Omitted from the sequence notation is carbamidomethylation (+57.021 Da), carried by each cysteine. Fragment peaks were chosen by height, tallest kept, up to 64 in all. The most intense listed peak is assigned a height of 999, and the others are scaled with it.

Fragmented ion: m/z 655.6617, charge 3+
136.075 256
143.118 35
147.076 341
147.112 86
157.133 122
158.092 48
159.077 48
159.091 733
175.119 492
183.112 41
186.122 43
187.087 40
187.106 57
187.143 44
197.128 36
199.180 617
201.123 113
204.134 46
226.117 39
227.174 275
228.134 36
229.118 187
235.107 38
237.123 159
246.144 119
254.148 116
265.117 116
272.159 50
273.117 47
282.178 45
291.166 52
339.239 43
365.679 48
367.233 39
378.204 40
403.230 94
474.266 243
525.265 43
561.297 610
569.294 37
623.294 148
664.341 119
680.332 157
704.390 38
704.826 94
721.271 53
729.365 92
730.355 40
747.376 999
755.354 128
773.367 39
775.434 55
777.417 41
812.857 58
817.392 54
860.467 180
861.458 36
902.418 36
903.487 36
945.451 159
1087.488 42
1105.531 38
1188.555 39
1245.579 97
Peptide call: LGTISDADFNALWSALDR (good)
Elemental formula: C87H133N23O29
Calculated monoisotopic mass: 1963.9640 Da
Mass error: -0.3 ppm
Intensity explained: 53%
Bonds covered: 8 of 17
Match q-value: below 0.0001
Protein match: EF-hand domain-containing protein (PHATRDRAFT_55097, B7GBS5)
Taxon: Phaeodactylum tricornutum
Explained peaks:
136.075 256 ?
143.118 35 a(2)
147.076 341 ?
147.112 86 ?
157.133 122 ?
158.092 48 y(1)-NH3
159.077 48 int(GT)
159.091 733 immonium W
175.119 492 y(1)
183.112 41 int(IS-H2O)
186.122 43 ?
187.087 40 ?
187.106 57 ?
187.143 44 ?
197.128 36 ?
199.180 617 ?
201.123 113 int(IS)
204.134 46 ?
226.117 39 ?
227.174 275 ?
228.134 36 ?
229.118 187 int(LD)
235.107 38 ?
237.123 159 ?
246.144 119 ?
254.148 116 b(3)-H2O
265.117 116 ?
272.159 50 b(3)
273.117 47 y(2)-NH3
282.178 45 ?
291.166 52 ?
339.239 43 ?
365.679 48 y(6)-NH3^2
367.233 39 b(4)-H2O
378.204 40 ?
403.230 94 y(3)
474.266 243 y(4)
525.265 43 ?
561.297 610 y(5)
569.294 37 b(6)-H2O
623.294 148 ?
664.341 119 ?
680.332 157 ?
704.390 38 ?
704.826 94 ?
721.271 53 ?
729.365 92 y(6)-H2O
730.355 40 y(6)-NH3
747.376 999 y(6)
755.354 128 b(8)-H2O
773.367 39 b(8)
775.434 55 ?
777.417 41 ?
812.857 58 ?
817.392 54 ?
860.467 180 y(7)
861.458 36 ?
902.418 36 b(9)-H2O
903.487 36 ?
945.451 159 ?
1087.488 42 ?
1105.531 38 ?
1188.555 39 ?
1245.579 97 ?

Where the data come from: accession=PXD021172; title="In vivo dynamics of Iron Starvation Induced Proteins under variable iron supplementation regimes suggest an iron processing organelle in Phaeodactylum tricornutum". Sample origin: Phaeodactylum tricornutum. Sample conditions: material: cells. The protease here was trypsin. Analysis was carried out on Q Exactive Plus.